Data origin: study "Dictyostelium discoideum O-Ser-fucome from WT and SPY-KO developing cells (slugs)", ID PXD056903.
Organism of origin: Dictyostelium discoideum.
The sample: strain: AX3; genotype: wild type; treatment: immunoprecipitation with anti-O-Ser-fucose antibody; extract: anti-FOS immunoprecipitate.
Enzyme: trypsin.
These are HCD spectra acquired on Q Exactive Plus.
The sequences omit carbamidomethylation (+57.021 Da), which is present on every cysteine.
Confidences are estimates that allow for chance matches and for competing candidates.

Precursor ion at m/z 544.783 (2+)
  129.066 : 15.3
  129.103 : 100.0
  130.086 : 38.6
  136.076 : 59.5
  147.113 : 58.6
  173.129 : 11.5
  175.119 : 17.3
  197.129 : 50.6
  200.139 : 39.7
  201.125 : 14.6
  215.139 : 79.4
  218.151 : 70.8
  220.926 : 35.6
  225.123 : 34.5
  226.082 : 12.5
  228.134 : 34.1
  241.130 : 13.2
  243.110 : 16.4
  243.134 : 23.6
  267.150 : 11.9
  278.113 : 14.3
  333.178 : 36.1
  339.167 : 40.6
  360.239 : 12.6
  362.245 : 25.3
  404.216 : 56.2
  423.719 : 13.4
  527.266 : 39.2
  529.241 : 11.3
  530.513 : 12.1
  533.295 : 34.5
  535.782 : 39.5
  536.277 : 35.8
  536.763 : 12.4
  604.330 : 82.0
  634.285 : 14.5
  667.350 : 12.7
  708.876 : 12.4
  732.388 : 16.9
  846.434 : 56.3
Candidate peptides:
#1 ELNQSLADAK - 99%
Chemical formula: C45H77N13O18
Calculated monoisotopic mass: 1087.5510 Da
Share of listed intensity explained: 65%
Bonds covered: 7 of 9
Species: Dictyostelium discoideum
Observed mass: 1087.551 Da
Residues whose order the peaks leave open: E1-L2, S5-L6
Peaks accounted for: {"y_1-H2O": 129.10, "y_1-NH3": 130.09, "y_1": 147.11, "y_2-H2O": 200.14, "y_2-NH3": 201.13, "a_2": 215.14, "y_2": 218.15, "b_2-H2O": 225.12, "internal-LN": 228.13, "internal-NQ": 243.11, "b_2": 243.13, "y_3": 333.18, "b_3-H2O": 339.17, "y_4": 404.22, "y_8++": 423.72, "precursor-H2O++": 535.78, "y_6": 604.33, "y_7": 732.39, "y_8": 846.43}